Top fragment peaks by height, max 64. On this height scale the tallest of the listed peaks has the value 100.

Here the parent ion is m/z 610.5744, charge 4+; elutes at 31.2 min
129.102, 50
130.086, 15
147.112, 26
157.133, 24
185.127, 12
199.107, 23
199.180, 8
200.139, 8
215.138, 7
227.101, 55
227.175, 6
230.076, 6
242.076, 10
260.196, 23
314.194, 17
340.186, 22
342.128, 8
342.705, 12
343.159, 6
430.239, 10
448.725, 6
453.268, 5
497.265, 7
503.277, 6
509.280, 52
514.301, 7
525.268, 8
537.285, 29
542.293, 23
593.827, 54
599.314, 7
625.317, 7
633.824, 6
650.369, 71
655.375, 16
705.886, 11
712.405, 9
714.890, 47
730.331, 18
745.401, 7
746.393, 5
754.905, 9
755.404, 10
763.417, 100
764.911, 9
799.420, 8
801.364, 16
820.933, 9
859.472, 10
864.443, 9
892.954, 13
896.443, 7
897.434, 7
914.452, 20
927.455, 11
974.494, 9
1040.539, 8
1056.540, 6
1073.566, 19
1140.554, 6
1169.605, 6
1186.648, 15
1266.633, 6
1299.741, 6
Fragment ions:
129.102 → y1-H2O
130.086 → y1-NH3
147.112 → y1
157.133 → a2
185.127 → b2
199.107 → internal PE-CO
199.180 → internal II-CO
200.139 → internal AK
227.101 → internal PE
227.175 → internal II
230.076 → internal DN
260.196 → y2
340.186 → internal PEI
342.128 → internal DPE
343.159 → internal DNL
430.239 → y7^2+
448.725 → b9-H2O^2+
453.268 → internal PEII
509.280 → y13^3+
525.268 → b5-NH3
537.285 → y9^2+
542.293 → b5
593.827 → y10^2+
650.369 → y11^2+
655.375 → b6
705.886 → y12-H2O^2+
714.890 → y12^2+
754.905 → y13-NH3^2+
755.404 → y13-NH3^2+ iso1
763.417 → y13^2+
799.420 → b8
820.933 → y14^2+
859.472 → y7
864.443 → y15^2+
892.954 → y16^2+
896.443 → b9-H2O
897.434 → b9-NH3
914.452 → b9
974.494 → y8
1056.540 → y9-NH3
1073.566 → y9
1140.554 → b11
1186.648 → y10
1299.741 → y11
Possible sequences: {"LAKDNLGSDPEIIVDRNNSQLK": "99%"}
PTMs: none
Chemical formula: C103H175N31O37
Monoisotopic mass: 2438.2765 Da
Precursor mass error: -3.3 ppm
Bond coverage: 14 of 21
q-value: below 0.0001
Precursor neutral mass: 2438.268 Da
Order taken from the database: L1-A2, K3-N5, R16-Q20

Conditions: Proteins were proteolysed with trypsin. Peptides were fragmented with HCD and the spectra were recorded on Orbitrap Exploris 480.